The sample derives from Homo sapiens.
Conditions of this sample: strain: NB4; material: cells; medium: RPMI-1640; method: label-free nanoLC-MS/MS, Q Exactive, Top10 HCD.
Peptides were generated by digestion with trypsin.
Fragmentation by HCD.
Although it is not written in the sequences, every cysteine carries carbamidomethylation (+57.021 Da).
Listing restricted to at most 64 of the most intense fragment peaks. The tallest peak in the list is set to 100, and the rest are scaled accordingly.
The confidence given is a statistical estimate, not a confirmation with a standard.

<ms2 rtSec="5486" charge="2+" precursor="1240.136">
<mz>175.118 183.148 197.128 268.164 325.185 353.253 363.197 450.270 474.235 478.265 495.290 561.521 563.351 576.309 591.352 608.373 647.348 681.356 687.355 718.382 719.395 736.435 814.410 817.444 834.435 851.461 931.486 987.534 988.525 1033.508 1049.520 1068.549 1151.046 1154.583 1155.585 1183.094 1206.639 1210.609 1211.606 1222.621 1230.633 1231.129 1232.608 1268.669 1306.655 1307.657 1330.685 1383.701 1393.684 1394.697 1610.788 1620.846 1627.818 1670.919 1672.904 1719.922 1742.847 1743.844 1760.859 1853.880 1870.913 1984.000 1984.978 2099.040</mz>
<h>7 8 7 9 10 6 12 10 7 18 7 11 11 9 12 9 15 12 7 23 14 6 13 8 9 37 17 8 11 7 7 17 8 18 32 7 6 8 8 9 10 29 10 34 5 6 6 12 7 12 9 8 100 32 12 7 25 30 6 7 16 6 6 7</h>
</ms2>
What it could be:
#1 LGPLNLQDPFDLSHNVAANVTSR via the M+1 peak (90%)
Modifications: none | Elemental formula: C108H172N32O35 | Share of listed intensity explained: 75% | Backbone bonds with an ion: 19 of 22 | Order taken from the database: P9-F10, N19-V20, T21-S22
Fragment matches: y1 at 175.118; y3 at 363.197; y5 at 576.309; y6 at 647.348; y7 at 718.382; y8 at 817.444; y9 at 931.486; y10 at 1068.549; y11 at 1155.585; y12 at 1268.669; y13 at 1383.701; y15 at 1627.818; y15 2+ at 814.410; y16 at 1742.847; y17 at 1870.913; y18 at 1984.000; y19 2+ at 1049.520; y21 2+ at 1154.583; y22 2+ at 1183.094; b3 at 268.164; b5 at 495.290; b6 at 608.373; b7 at 736.435; b8 at 851.461; b11 at 1210.609; y15-NH3 at 1610.788; y17-NH3 at 1853.880; b5-NH3 at 478.265; b6-NH3 at 591.352; b8-NH3 at 834.435; b12-NH3 at 1306.655; b13-NH3 at 1393.684; b16-NH3 at 1743.844; b20-NH3 at 2099.040; precursor-H2O 2+ at 1230.633; precursor-NH3 2+ at 1231.129; int PLN at 325.185; int PLNLQD at 681.356; b11 isotope at 1211.606; b12-NH3 isotope at 1307.657; b13-NH3 isotope at 1394.697